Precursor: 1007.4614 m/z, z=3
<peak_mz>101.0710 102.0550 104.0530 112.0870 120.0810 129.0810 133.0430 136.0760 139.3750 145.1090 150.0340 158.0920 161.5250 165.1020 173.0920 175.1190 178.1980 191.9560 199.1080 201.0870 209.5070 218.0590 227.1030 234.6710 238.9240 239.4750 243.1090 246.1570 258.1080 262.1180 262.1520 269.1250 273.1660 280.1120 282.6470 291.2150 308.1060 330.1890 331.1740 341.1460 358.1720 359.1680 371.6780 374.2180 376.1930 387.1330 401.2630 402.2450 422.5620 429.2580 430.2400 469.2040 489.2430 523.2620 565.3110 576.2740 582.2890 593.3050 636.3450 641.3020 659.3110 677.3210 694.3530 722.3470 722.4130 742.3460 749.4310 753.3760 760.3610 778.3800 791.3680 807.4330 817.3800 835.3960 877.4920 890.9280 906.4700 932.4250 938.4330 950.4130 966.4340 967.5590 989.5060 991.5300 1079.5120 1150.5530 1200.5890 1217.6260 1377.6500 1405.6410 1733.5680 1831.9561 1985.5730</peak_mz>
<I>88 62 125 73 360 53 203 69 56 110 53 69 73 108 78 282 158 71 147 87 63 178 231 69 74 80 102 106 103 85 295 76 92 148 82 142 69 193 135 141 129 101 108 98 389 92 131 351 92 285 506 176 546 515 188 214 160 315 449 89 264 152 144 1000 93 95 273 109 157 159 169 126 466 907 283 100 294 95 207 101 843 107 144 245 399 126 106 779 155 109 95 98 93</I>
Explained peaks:
* 175.12 = y1 +R
* 262.15 = y2 +S
* 376.19 = y3 +N
* 523.26 = y4 +F
* 636.35 = y5 +L
* 749.43 = y6 +L
* 877.49 = y7 +Q
* 991.53 = y8 +N
* 1217.63 = y10 +PE
* 1377.65 = y11 +C[+57.0215]
* 246.16 = b1 +[+144.1021]-T
* 374.22 = b2 +Q
* 489.24 = b3 +D
* 576.27 = b4 +S
* 677.32 = b5 +T
* 778.38 = b6 +T
* 835.40 = b7 +G
* 966.43 = b8 +M
* 1079.51 = b9 +L
* 1150.55 = b10 +A
* 158.09 = y1-NH3
* 359.17 = y3-NH3
* 430.24 = y7-H2O++
* 1200.59 = y10-NH3
* 659.31 = b5-H2O
* 760.36 = b6-H2O
* 817.38 = b7-H2O
* 938.43 = a8
* 173.09 = int AE-CO
* 199.11 = int PE-CO
* 201.09 = int AE
* 218.06 = int GC[+57.0215]
* 227.10 = int PE
* 243.11 = int NQ
* 258.11 = int AEG
* 262.12 = int FN
* 280.11 = int C[+57.0215]F-CO
* 308.11 = int C[+57.0215]F
* 341.15 = int PEN
* 387.13 = int C[+57.0215]PE
* 469.20 = int PENQ
* 582.29 = int PENQL
* 101.07 = imm Q
* 102.06 = imm E
* 104.05 = imm M
* 112.09 = imm R-NH3
* 120.08 = imm F
* 133.04 = imm C(cam)
* 145.11 = cleaved tag
Likeliest peptide: [+144.1021]-TQDSTTGMLAEGC[+57.0215]FC[+57.0215]PENQLLFNSR
Reliability: 99%
Alternative assignments: none
Chemical formula: C123[13C]3H198N35[15N]O44S3
Theoretical neutral mass: 3019.3596 Da
Precursor error: +0.9 ppm
Intensity explained: 65%
Source protein: Mucin-2 (Muc5b, E9Q5I3)
Taxon: Mus musculus
Neutral mass: 3019.362 Da
Order not fixed by the main ion series: E11-F14, P16-E17

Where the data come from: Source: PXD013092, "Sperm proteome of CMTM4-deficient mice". Taxonomy: Mus musculus. Recorded for this sample: material: sperm; itraq mix: Cmtm4 knockout and wild type. Proteins were digested with trypsin. MS instrument: Q Exactive.